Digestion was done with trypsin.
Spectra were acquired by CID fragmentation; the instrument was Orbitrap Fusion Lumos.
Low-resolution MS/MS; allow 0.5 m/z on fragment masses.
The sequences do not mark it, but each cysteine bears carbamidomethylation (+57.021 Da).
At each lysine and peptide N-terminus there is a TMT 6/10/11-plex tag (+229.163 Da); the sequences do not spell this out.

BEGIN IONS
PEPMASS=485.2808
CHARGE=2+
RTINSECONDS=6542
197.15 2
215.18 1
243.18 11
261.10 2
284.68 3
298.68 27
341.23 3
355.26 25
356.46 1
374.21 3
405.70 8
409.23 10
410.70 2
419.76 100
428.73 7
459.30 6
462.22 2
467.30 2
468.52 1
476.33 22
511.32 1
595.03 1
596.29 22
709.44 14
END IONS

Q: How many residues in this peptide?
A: The peptide has 7 residues.

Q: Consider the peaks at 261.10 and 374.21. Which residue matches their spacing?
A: Gap: 113.11 | Match: leucine or isoleucine (L/I) | Residue mass: 113.08

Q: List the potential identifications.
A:
1. TGAHLEL, 98%

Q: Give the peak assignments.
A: 261.10 y2, 374.21 y3, 459.30 b3, 596.29 b4, 298.68 b4++, 709.44 b5, 355.26 b5++, 419.76 b6++, 243.18 y2-H2O, 476.33 parent-H2O++

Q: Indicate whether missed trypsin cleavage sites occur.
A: Zero missed sites.

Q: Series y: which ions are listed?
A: y2 and y3.

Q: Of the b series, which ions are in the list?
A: b3, b4, b5 and b6.

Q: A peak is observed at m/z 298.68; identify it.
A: m/z 298.68 corresponds to b4++, i.e. the first 4 residues (TGAH), charge 2+.